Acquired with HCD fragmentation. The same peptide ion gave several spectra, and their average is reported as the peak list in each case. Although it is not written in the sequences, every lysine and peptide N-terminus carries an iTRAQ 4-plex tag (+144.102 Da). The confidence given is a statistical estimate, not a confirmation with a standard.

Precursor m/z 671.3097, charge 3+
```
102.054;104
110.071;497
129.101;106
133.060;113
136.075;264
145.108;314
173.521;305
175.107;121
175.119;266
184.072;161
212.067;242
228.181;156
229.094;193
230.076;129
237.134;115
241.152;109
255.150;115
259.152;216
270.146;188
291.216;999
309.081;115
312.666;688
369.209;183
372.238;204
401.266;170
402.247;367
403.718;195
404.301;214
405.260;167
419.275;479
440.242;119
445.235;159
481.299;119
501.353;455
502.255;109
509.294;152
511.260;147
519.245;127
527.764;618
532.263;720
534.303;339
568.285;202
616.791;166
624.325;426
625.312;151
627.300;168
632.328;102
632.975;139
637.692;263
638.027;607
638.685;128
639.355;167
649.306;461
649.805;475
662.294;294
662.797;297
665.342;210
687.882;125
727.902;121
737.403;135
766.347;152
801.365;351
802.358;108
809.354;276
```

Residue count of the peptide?
The peptide is 14 residues long.

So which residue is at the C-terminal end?
K = lysine.

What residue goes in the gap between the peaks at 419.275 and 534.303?
The match is aspartate (D): gap 115.028, residue mass 115.027.

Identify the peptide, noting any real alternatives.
{"NLHDLS[Phospho]TNNNMDQK": 0.90, "NLHDLST[Phospho]NNNMDQK": 0.05}
The doubt is over which residue is modified.

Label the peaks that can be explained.
110.071 imm. H; 145.108 whole tag; 255.150 b3(2+); 259.152 b1; 291.216 y1; 312.666 b4(2+); 369.209 b5(2+); 372.238 b2; 401.266 y2-18; 402.247 y2-17; 403.718 b6-98(2+); 419.275 y2; 481.299 a3; 509.294 b3; 511.260 b8-98(2+); 534.303 y3; 568.285 b9-98(2+); 624.325 b4; 625.312 b10-98(2+); 665.342 y4; 737.403 b5

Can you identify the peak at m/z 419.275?
m/z 419.275 is due to y2, that is, the last 2 residues (QK), charge 1+.

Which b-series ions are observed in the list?
b1, b2, b3, b4 and b5.